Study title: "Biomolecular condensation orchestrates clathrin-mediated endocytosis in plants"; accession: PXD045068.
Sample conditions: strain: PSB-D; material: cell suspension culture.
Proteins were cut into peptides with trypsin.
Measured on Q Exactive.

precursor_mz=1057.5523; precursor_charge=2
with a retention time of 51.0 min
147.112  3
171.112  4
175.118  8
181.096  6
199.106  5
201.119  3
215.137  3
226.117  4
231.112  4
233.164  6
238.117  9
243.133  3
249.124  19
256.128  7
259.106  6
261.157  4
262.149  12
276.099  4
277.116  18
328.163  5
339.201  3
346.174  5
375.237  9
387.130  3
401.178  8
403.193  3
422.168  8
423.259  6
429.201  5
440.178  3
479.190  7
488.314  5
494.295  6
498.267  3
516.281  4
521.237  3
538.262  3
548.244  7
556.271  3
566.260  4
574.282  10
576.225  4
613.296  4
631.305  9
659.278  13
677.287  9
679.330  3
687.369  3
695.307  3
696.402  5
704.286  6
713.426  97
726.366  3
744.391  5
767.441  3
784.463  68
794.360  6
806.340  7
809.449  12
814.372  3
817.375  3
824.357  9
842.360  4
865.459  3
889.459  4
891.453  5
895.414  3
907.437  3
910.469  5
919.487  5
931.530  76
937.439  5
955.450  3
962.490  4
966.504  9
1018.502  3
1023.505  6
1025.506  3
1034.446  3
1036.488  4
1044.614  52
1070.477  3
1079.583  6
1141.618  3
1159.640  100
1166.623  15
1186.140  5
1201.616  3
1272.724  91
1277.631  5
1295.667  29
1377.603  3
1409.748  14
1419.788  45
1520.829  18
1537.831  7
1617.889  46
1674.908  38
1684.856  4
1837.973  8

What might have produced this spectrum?
EFYGPTFLDLFAPQLLSR
Confidence: 99%

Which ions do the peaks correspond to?
171.112  internal PT-CO
175.118  y1
181.096  internal PT-H2O
199.106  internal PT
226.117  internal PQ
233.164  internal FL-CO
238.117  internal GPT-H2O
249.124  a2
256.128  internal GPT
259.106  b2-H2O
261.157  internal FL
262.149  y2
277.116  b2
328.163  internal PTF-H2O
339.201  internal PQL
346.174  internal PTF
375.237  y3
403.193  internal GPTF
422.168  b3-H2O
440.178  b3
479.190  b4-H2O
488.314  y4
574.282  internal PTFLD
677.287  b6-H2O
687.369  internal PTFLDL
696.402  y6-NH3
713.426  y6
767.441  y7-NH3
784.463  y7
809.449  y14^2+
814.372  a7
824.357  b7-H2O
842.360  b7
919.487  y16^2+
931.530  y8
937.439  b8-H2O
955.450  b8
1044.614  y9
1070.477  b9
1159.640  y10
1272.724  y11
1419.788  y12
1520.829  y13
1617.889  y14
1674.908  y15
1837.973  y16
Probable second peptide in the scan: ADLEM(+15.99)QIESLTEELAYLK (2+), giving y1 147.112, y3 423.259, y4 494.295, b5 576.225, b6 704.286, b7 817.375, y7 865.459, y8 966.504, y10 1166.623, y11 1295.667